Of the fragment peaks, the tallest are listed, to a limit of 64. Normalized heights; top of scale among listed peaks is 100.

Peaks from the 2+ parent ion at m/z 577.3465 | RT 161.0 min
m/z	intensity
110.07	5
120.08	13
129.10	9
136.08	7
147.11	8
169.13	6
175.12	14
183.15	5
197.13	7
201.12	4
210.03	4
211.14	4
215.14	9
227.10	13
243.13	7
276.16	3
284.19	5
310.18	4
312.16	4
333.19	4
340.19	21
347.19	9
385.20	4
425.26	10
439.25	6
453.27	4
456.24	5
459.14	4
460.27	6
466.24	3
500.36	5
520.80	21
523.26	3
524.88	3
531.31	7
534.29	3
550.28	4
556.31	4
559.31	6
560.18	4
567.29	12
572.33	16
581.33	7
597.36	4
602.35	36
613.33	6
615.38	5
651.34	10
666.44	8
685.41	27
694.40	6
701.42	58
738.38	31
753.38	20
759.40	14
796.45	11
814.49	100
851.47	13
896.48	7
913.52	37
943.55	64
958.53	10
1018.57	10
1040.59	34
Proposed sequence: LPELVAAIAEK - 0.99
Bonds covered: 10 of 10
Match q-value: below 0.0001
Precursor neutral mass: 1152.678 Da
Stretches of unproven order: none
Matched peaks: 147.11 is y1 | 276.16 is y2 | 347.19 is y3 | 460.27 is y4 | 531.31 is y5 | 602.35 is y6 | 701.42 is y7 | 814.49 is y8 | 943.55 is y9 | 1040.59 is y10 | 520.80 is y10(2+) | 211.14 is b2 | 340.19 is b3 | 453.27 is b4 | 694.40 is b7 | 129.10 is y1-H2O | 183.15 is a2 | 227.10 is int. PE | 439.25 is int. PELV | 581.33 is int. PELVAA
Looks chimeric with: ELVELFLHR (2+), giving 175.12 is y1 | 243.13 is b2 | 425.26 is y3 | 572.33 is y4 | 685.41 is y5 | 913.52 is y7

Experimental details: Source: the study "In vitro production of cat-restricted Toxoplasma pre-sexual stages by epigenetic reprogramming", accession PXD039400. Species in the dataset: Homo sapiens and Toxoplasma gondii RH. Experimental condition: strain: RH AP2XII-1 mAID / AP2XI-2 mAID; material: infected human foreskin fibroblast cells; genotype: AP2XII-1 and AP2XI-2 conditional double knockdown (auxin-inducible degron); treatment: indole-3-acetic acid (AP2 depletion); time: 48 h; medium: DMEM with 10% fetal bovine serum. The sample was digested using trypsin. For these measurements the instrument was Q Exactive HF.